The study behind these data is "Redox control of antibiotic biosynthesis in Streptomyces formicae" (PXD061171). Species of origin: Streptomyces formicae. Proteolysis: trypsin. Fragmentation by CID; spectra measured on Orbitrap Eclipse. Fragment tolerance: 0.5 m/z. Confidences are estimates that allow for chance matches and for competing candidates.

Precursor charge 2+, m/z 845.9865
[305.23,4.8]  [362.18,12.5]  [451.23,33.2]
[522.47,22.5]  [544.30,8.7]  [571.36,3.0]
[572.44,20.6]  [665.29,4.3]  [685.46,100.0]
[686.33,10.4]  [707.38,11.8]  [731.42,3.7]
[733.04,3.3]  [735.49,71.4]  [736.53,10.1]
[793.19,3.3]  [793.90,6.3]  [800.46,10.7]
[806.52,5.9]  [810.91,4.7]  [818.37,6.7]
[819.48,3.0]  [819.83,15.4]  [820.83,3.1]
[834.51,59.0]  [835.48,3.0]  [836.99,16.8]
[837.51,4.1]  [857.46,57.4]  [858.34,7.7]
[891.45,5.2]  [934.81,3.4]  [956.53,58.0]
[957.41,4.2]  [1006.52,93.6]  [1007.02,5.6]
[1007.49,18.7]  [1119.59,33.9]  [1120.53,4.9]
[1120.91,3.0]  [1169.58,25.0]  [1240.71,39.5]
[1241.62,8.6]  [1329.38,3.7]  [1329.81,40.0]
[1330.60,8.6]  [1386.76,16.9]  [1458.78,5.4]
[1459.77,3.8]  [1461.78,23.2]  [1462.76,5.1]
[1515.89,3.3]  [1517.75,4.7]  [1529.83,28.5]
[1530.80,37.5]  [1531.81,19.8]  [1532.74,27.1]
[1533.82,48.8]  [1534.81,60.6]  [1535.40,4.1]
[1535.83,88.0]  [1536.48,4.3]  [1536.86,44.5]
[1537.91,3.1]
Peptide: [TMTpro]-GPLYVGDYAK[TMTpro]
Est. probability: 99%
Lower-ranked matches: none close
Modifications: a TMTpro tag on the N-terminus and a TMTpro tag on K10
Chemical formula: C67[13C]14H125N13[15N]4O21
Monoisotopic mass: 1689.9587 Da
Intensity explained: 59%
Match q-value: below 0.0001
Organism: Streptomyces formicae
Neutral mass: 1689.958 Da
Residues whose order the peaks leave open: P2-L3
What each peak is:
[305.23,4.8] [none]  [362.18,12.5] [b1]  [451.23,33.2] [y1]
[522.47,22.5] [y2]  [544.30,8.7] [a3]  [571.36,3.0] [none]
[572.44,20.6] [b3]  [665.29,4.3] [y9++]  [685.46,100.0] [y3]
[686.33,10.4] [y3 13C]  [707.38,11.8] [a4]  [731.42,3.7] [none]
[733.04,3.3] [none]  [735.49,71.4] [b4]  [736.53,10.1] [b4 13C]
[793.19,3.3] [none]  [793.90,6.3] [none]  [800.46,10.7] [y4]
[806.52,5.9] [a5]  [810.91,4.7] [none]  [818.37,6.7] [none]
[819.48,3.0] [none]  [819.83,15.4] [none]  [820.83,3.1] [none]
[834.51,59.0] [b5]  [835.48,3.0] [b5 13C]  [836.99,16.8] [parent-H2O++]
[837.51,4.1] [none]  [857.46,57.4] [y5]  [858.34,7.7] [y5 13C]
[891.45,5.2] [b6]  [934.81,3.4] [none]  [956.53,58.0] [y6]
[957.41,4.2] [y6 13C]  [1006.52,93.6] [b7]  [1007.02,5.6] [none]
[1007.49,18.7] [none]  [1119.59,33.9] [y7]  [1120.53,4.9] [y7 13C]
[1120.91,3.0] [none]  [1169.58,25.0] [b8]  [1240.71,39.5] [b9]
[1241.62,8.6] [b9 13C]  [1329.38,3.7] [none]  [1329.81,40.0] [y9]
[1330.60,8.6] [none]  [1386.76,16.9] [none]  [1458.78,5.4] [none]
[1459.77,3.8] [none]  [1461.78,23.2] [none]  [1462.76,5.1] [none]
[1515.89,3.3] [none]  [1517.75,4.7] [none]  [1529.83,28.5] [none]
[1530.80,37.5] [none]  [1531.81,19.8] [none]  [1532.74,27.1] [none]
[1533.82,48.8] [none]  [1534.81,60.6] [none]  [1535.40,4.1] [none]
[1535.83,88.0] [none]  [1536.48,4.3] [none]  [1536.86,44.5] [none]
[1537.91,3.1] [none]